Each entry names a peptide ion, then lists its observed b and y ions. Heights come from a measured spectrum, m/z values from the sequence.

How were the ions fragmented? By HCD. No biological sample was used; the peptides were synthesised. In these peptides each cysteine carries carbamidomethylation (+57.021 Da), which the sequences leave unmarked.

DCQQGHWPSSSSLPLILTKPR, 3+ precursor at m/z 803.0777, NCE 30
Mz=175.12 int=91 id=y1
Mz=272.17 int=99 id=y2
Mz=276.06 int=65 id=b2
Mz=364.24 int=47 id=y6++
Mz=400.27 int=55 id=y3
Mz=469.31 int=520 id=y8++
Mz=501.31 int=195 id=y4
Mz=525.86 int=41 id=y9++
Mz=548.72 int=56 id=b9++
Mz=592.23 int=49 id=b10++
Mz=614.40 int=275 id=y5
Mz=726.26 int=85 id=b6
Mz=727.48 int=250 id=y6
Mz=840.57 int=127 id=y7
Mz=912.34 int=153 id=b7
Mz=937.62 int=999 id=y8
Mz=1357.52 int=73 id=b12
Mz=1470.61 int=151 id=b13

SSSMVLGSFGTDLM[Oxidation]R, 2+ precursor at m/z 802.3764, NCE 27
Mz=175.12 int=51 id=y1
Mz=262.10 int=93 id=b3
Mz=393.14 int=149 id=b4
Mz=435.24 int=45 id=y3
Mz=492.21 int=230 id=b5
Mz=605.30 int=43 id=b6
Mz=651.31 int=42 id=y5
Mz=708.33 int=289 id=y6
Mz=749.35 int=205 id=b8
Mz=855.40 int=164 id=y7
Mz=942.43 int=177 id=y8
Mz=999.46 int=999 id=y9
Mz=1112.54 int=676 id=y10
Mz=1211.61 int=146 id=y11

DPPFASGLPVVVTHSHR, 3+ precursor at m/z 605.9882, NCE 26
Mz=175.12 int=24 id=y1
Mz=213.09 int=196 id=b2
Mz=268.64 int=6 id=y4++
Mz=310.14 int=63 id=b3
Mz=312.18 int=9 id=y2
Mz=319.16 int=13 id=y5++
Mz=368.70 int=20 id=y6++
Mz=399.21 int=23 id=y3
Mz=418.23 int=19 id=y7++
Mz=457.21 int=49 id=b4
Mz=516.29 int=188 id=y9++
Mz=528.25 int=50 id=b5
Mz=536.27 int=34 id=y4
Mz=572.83 int=18 id=y10++
Mz=601.34 int=97 id=y11++
Mz=615.28 int=24 id=b6
Mz=637.32 int=66 id=y5
Mz=644.86 int=201 id=y12++
Mz=680.38 int=255 id=y13++
Mz=736.38 int=61 id=y6
Mz=753.91 int=162 id=y14++
Mz=785.38 int=34 id=b8
Mz=802.44 int=999 id=y15++
Mz=835.45 int=47 id=y7
Mz=934.52 int=18 id=y8
Mz=981.50 int=15 id=b10
Mz=1031.57 int=207 id=y9
Mz=1080.57 int=6 id=b11
Mz=1144.66 int=8 id=y10
Mz=1201.68 int=10 id=y11
Mz=1288.71 int=7 id=y12
Mz=1359.75 int=7 id=y13

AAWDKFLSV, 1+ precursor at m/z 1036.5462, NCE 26
Mz=444.19 int=298 id=b4
Mz=572.28 int=335 id=b5
Mz=593.37 int=153 id=y5
Mz=708.39 int=258 id=y6
Mz=719.35 int=783 id=b6
Mz=832.44 int=999 id=b7
Mz=919.47 int=549 id=b8

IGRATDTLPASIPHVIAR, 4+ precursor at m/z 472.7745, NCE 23
Mz=175.12 int=6 id=y1
Mz=246.16 int=5 id=y2
Mz=298.18 int=5 id=y8+++
Mz=298.19 int=5 id=y5++
Mz=307.67 int=8 id=b6++
Mz=327.21 int=5 id=b3
Mz=346.71 int=65 id=y6++
Mz=354.21 int=627 id=y10+++
Mz=358.19 int=65 id=b7++
Mz=359.24 int=23 id=y3
Mz=391.91 int=9 id=y11+++
Mz=403.26 int=9 id=y7++
Mz=414.73 int=46 id=b8++
Mz=446.77 int=46 id=y8++
Mz=458.31 int=21 id=y4
Mz=463.26 int=6 id=b9++
Mz=482.29 int=64 id=y9++
Mz=499.30 int=6 id=b5
Mz=530.82 int=999 id=y10++
Mz=587.36 int=11 id=y11++
Mz=592.34 int=13 id=y17+++
Mz=595.37 int=12 id=y5
Mz=614.33 int=42 id=b6
Mz=692.42 int=278 id=y6
Mz=715.37 int=378 id=b7
Mz=805.50 int=11 id=y7
Mz=828.46 int=186 id=b8
Mz=892.54 int=47 id=y8
Mz=963.57 int=12 id=y9

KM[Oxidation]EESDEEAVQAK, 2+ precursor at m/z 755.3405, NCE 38
Mz=147.11 int=626 id=y1
Mz=218.15 int=999 id=y2
Mz=276.14 int=224 id=b2
Mz=346.21 int=805 id=y3
Mz=405.18 int=86 id=b3
Mz=433.17 int=106 id=b7++
Mz=445.28 int=514 id=y4
Mz=497.69 int=134 id=b8++
Mz=516.31 int=404 id=y5
Mz=533.21 int=93 id=b9++
Mz=534.22 int=71 id=b4
Mz=621.25 int=69 id=b5
Mz=645.36 int=209 id=y6
Mz=682.29 int=19 id=b12++
Mz=736.28 int=195 id=b6
Mz=774.40 int=211 id=y7
Mz=865.32 int=234 id=b7
Mz=889.43 int=135 id=y8
Mz=976.46 int=350 id=y9
Mz=994.37 int=356 id=b8
Mz=1065.40 int=574 id=b9
Mz=1105.50 int=234 id=y10
Mz=1164.47 int=213 id=b10
Mz=1234.54 int=356 id=y11
Mz=1292.53 int=41 id=b11
Mz=1363.57 int=22 id=b12
Mz=1381.58 int=70 id=y12

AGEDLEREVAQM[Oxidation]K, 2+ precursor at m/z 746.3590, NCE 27
Mz=147.11 int=222 id=y1
Mz=294.15 int=647 id=y2
Mz=373.14 int=59 id=b4
Mz=422.21 int=194 id=y3
Mz=493.24 int=542 id=y4
Mz=560.29 int=999 id=y9++
Mz=592.31 int=151 id=y5
Mz=599.79 int=351 id=b11++
Mz=615.26 int=93 id=b6
Mz=617.81 int=255 id=y10++
Mz=673.31 int=244 id=b12++
Mz=682.33 int=102 id=y11++
Mz=710.84 int=75 id=y12++
Mz=877.46 int=96 id=y7
Mz=900.41 int=210 id=b8
Mz=999.47 int=717 id=b9
Mz=1006.50 int=60 id=y8
Mz=1070.51 int=570 id=b10
Mz=1198.57 int=773 id=b11
Mz=1345.61 int=193 id=b12

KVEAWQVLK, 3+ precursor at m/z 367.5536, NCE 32
Mz=147.11 int=999 id=y1
Mz=228.17 int=64 id=b2
Mz=244.17 int=145 id=y4++
Mz=260.20 int=665 id=y2
Mz=357.21 int=100 id=b3
Mz=359.27 int=256 id=y3
Mz=428.25 int=316 id=b4
Mz=487.32 int=178 id=y4
Mz=614.33 int=90 id=b5
Mz=673.40 int=56 id=y5

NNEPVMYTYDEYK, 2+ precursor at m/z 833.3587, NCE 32
Mz=147.11 int=76 id=y1
Mz=229.09 int=999 id=b2
Mz=310.18 int=199 id=y2
Mz=358.14 int=472 id=b3
Mz=439.22 int=86 id=y3
Mz=455.19 int=26 id=b4
Mz=554.25 int=145 id=y4
Mz=606.27 int=18 id=y9++
Mz=654.79 int=55 id=y10++
Mz=685.30 int=25 id=b6
Mz=717.31 int=192 id=y5
Mz=818.36 int=326 id=y6
Mz=981.42 int=324 id=y7
Mz=1112.46 int=357 id=y8
Mz=1112.47 int=357 id=b9
Mz=1211.53 int=100 id=y9
Mz=1308.58 int=607 id=y10
Mz=1437.62 int=34 id=y11